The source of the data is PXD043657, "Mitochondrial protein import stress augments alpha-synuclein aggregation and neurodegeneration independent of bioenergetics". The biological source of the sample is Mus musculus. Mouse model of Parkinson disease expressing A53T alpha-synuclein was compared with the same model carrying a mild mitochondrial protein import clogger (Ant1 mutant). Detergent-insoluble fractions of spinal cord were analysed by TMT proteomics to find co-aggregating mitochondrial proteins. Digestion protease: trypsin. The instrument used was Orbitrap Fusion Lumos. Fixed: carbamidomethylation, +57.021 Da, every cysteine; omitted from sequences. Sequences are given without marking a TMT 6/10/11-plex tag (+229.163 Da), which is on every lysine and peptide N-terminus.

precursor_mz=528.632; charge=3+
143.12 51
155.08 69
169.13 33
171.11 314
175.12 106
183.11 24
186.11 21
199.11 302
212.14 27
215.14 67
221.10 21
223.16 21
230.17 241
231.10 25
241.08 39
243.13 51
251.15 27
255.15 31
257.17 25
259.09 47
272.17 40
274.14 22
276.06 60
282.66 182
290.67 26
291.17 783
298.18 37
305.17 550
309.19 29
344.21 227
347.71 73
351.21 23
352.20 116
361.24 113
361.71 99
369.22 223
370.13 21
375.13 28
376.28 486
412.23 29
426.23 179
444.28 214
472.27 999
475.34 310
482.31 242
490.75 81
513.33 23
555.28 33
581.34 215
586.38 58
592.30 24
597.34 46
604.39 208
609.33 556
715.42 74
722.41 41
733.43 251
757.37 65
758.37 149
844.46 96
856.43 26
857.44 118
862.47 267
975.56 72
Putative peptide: NQHLEEEVK
Match confidence: 0.99
Could also be: none
Modified residues: only the fixed ones
Chemical formula: C63[13C]8H116N16[15N]2O22
Intensity explained: 61%
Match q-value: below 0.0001
Order not shown by the fragments: none
Peak identities: 215.14 is internal-LE-CO; 223.16 is internal-HL-CO; 230.17 is tag ion; 231.10 is internal-EE-CO; 241.08 is internal-EE-H2O; 243.13 is internal-LE; 251.15 is internal-HL; 259.09 is internal-EE; 305.17 is b3^2+; 344.21 is b1; 361.71 is b4^2+; 376.28 is y1; 426.23 is b5^2+; 444.28 is a2; 472.27 is b2; 475.34 is y2; 490.75 is b6^2+; 555.28 is b7^2+; 581.34 is a3; 586.38 is y3-H2O; 592.30 is b3-NH3; 604.39 is y3; 609.33 is b3; 715.42 is y4-H2O; 722.41 is b4; 733.43 is y4; 844.46 is y5-H2O; 862.47 is y5; 975.56 is y6